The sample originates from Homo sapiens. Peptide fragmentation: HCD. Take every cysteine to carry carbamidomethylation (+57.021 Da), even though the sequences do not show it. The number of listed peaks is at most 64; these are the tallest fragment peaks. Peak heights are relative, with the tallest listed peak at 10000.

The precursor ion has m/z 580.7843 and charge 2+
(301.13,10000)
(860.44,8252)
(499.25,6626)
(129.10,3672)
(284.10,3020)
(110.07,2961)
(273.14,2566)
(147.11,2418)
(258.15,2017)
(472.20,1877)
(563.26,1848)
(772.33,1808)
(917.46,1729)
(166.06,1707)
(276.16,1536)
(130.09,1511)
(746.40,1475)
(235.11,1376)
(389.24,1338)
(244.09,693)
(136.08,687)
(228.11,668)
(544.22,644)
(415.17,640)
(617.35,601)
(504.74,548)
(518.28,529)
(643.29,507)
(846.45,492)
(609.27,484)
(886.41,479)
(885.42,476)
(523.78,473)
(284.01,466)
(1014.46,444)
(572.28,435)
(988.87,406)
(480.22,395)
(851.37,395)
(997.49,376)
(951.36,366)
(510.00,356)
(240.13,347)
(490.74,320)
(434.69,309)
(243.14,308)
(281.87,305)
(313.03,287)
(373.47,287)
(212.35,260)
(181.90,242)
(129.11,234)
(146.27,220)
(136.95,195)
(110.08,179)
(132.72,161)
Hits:
  YHNEVEIEK	0.99
Modified residues: none; Theoretical neutral mass: 1159.5510 Da; Precursor mass error: +2.7 ppm; Intensity explained: 76%; Cleavages seen: 8 of 8; From protein: Structural maintenance of chromosomes protein 1A (SMC1A, Q14683); Position in protein: 229-237; Protein's organism: Homo sapiens
Explained peaks: 301.13 (b2); 860.44 (y7); 499.25 (y8(2+)); 129.10 (y1-H2O); 110.07 (H immonium); 273.14 (a2); 147.11 (y1); 258.15 (y2-H2O); 472.20 (internal-NEVE); 772.33 (b6); 276.16 (y2); 130.09 (y1-NH3); 746.40 (y6); 389.24 (y3); 244.09 (internal-NE); 136.08 (Y immonium); 544.22 (b4); 415.17 (b3); 617.35 (y5); 518.28 (y4); 643.29 (b5); 885.42 (b7); 1014.46 (b8); 572.28 (prec-NH3(2+)); 480.22 (internal-HNEV); 997.49 (y8); 490.74 (y8-NH3(2+)); 434.69 (b7-NH3(2+)); 243.14 (internal-EI)